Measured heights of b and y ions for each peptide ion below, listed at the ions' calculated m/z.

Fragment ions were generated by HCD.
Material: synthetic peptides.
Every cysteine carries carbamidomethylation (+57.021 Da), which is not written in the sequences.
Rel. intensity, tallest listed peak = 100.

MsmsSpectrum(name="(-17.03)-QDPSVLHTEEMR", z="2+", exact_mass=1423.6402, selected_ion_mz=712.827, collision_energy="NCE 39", peak_list={175.119: (41, "y1"), 227.066: (4, "b2"), 306.159: (69, "y2"), 324.119: (28, "b3"), 401.679: (30, "y6(2+)"), 411.151: (43, "b4"), 435.202: (23, "y3"), 458.221: (5, "y7(2+)"), 507.755: (1, "y8(2+)"), 510.219: (6, "b5"), 551.271: (3, "y9(2+)"), 564.245: (22, "y4"), 599.798: (7, "y10(2+)"), 665.292: (83, "y5"), 760.362: (3, "b7"), 802.351: (100, "y6"), 915.435: (70, "y7"), 990.453: (1, "b9"), 1014.504: (12, "y8"), 1101.536: (16, "y9"), 1119.495: (2, "b10")})

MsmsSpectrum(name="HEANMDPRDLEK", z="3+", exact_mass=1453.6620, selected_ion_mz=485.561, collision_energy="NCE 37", peak_list={147.113: (44, "y1"), 267.109: (74, "b2"), 276.155: (6, "y2"), 338.146: (11, "b3"), 379.214: (100, "y6(2+)"), 389.239: (7, "y3"), 452.189: (18, "b4"), 504.266: (3, "y4"), 533.722: (4, "b9(2+)"), 583.229: (6, "b5"), 660.367: (3, "y5"), 698.256: (36, "b6"), 757.420: (19, "y6")})

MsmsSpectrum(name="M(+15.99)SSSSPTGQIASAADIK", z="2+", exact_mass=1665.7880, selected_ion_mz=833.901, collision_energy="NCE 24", peak_list={147.113: (6, "y1"), 235.075: (38, "b2"), 260.197: (14, "y2"), 322.107: (15, "b3"), 375.224: (9, "y3"), 409.139: (7, "b4"), 446.261: (9, "y4"), 496.171: (14, "b5"), 517.298: (8, "y5"), 586.320: (17, "y12(2+)"), 604.330: (19, "y6"), 629.836: (8, "y13(2+)"), 673.352: (2, "y14(2+)"), 675.367: (24, "y7"), 694.271: (4, "b7"), 716.868: (6, "y15(2+)"), 751.293: (1, "b8"), 760.384: (1, "y16(2+)"), 788.451: (16, "y8"), 879.351: (5, "b9"), 916.510: (5, "y9"), 973.531: (15, "y10"), 992.435: (8, "b10"), 1063.472: (5, "b11"), 1074.579: (6, "y11"), 1150.505: (2, "b12"), 1171.632: (100, "y12"), 1221.542: (2, "b13"), 1258.664: (21, "y13"), 1292.579: (3, "b14"), 1345.696: (16, "y14"), 1407.606: (6, "b15"), 1432.728: (9, "y15"), 1519.760: (2, "y16"), 1520.690: (2, "b16")})

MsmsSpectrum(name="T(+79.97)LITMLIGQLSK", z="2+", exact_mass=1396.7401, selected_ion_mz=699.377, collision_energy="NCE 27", peak_list={147.113: (10, "y1"), 234.145: (12, "y2"), 295.105: (9, "b2"), 347.229: (8, "y3"), 408.189: (16, "b3"), 475.287: (7, "y4"), 532.309: (36, "y5"), 552.328: (4, "y10(2+)"), 645.393: (26, "y6"), 758.477: (31, "y7"), 889.518: (21, "y8"), 990.565: (100, "y9"), 1103.649: (25, "y10"), 1216.733: (10, "y11")})

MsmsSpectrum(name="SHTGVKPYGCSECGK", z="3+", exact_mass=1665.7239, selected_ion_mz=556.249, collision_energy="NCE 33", peak_list={147.113: (5, "y1"), 204.134: (9, "y2"), 225.098: (100, "b2"), 326.146: (12, "b3"), 354.195: (3, "b7(2+)"), 364.165: (15, "y3"), 370.639: (1, "y6(2+)"), 383.167: (5, "b4"), 435.727: (2, "b8(2+)"), 482.236: (10, "b5"), 493.208: (3, "y4"), 529.208: (22, "y9(2+)"), 544.253: (4, "b10(2+)"), 580.240: (10, "y5"), 593.255: (18, "y10(2+)"), 610.331: (3, "b6"), 652.290: (1, "b12(2+)"), 671.300: (16, "y12(2+)"), 721.824: (46, "y13(2+)"), 740.270: (6, "y6"), 797.292: (30, "y7"), 960.355: (13, "y8"), 1057.408: (50, "y9"), 1185.503: (3, "y10")})

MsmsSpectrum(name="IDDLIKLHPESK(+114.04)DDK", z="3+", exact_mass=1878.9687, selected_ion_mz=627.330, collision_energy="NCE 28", peak_list={147.113: (7, "y1"), 189.087: (1, "y3(2+)"), 229.118: (22, "b2"), 262.140: (27, "y2"), 344.145: (30, "b3"), 377.167: (2, "y3"), 457.229: (14, "b4"), 466.720: (58, "y7(2+)"), 474.779: (6, "b8(2+)"), 523.306: (1, "b9(2+)"), 535.249: (5, "y8(2+)"), 570.313: (5, "b5"), 587.827: (3, "b10(2+)"), 591.791: (6, "y9(2+)"), 619.305: (2, "y4"), 655.839: (31, "y10(2+)"), 698.408: (6, "b6"), 706.337: (11, "y5"), 712.381: (41, "y11(2+)"), 768.923: (19, "y12(2+)"), 809.925: (21, "b13(2+)"), 811.492: (4, "b7"), 826.436: (65, "y13(2+)"), 867.439: (6, "b14(2+)"), 883.950: (100, "y14(2+)"), 932.432: (45, "y7"), 948.551: (24, "b8"), 1069.491: (11, "y8"), 1182.575: (5, "y9"), 1310.670: (2, "y10")})

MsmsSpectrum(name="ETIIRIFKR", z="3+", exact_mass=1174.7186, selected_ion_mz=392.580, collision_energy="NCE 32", peak_list={175.119: (34, "y1"), 303.214: (8, "y2"), 360.237: (38, "y5(2+)"), 416.779: (100, "y6(2+)"), 450.282: (13, "y3"), 473.321: (65, "y7(2+)"), 523.845: (21, "y8(2+)"), 563.366: (15, "y4")})

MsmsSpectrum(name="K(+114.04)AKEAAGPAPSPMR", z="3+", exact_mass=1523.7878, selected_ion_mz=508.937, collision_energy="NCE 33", peak_list={175.119: (6, "y1"), 294.152: (20, "y5(2+)"), 314.182: (2, "b2"), 357.201: (2, "b6(2+)"), 378.197: (3, "y7(2+)"), 385.711: (4, "b7(2+)"), 403.212: (12, "y3"), 434.238: (12, "b8(2+)"), 490.244: (11, "y4"), 587.297: (100, "y5"), 606.314: (3, "y12(2+)"), 610.325: (2, "b12(2+)"), 642.357: (6, "b5"), 658.334: (17, "y6"), 713.394: (12, "b6"), 755.387: (10, "y7"), 770.416: (34, "b7"), 812.408: (7, "y8"), 883.445: (1, "y9"), 938.505: (7, "b9")})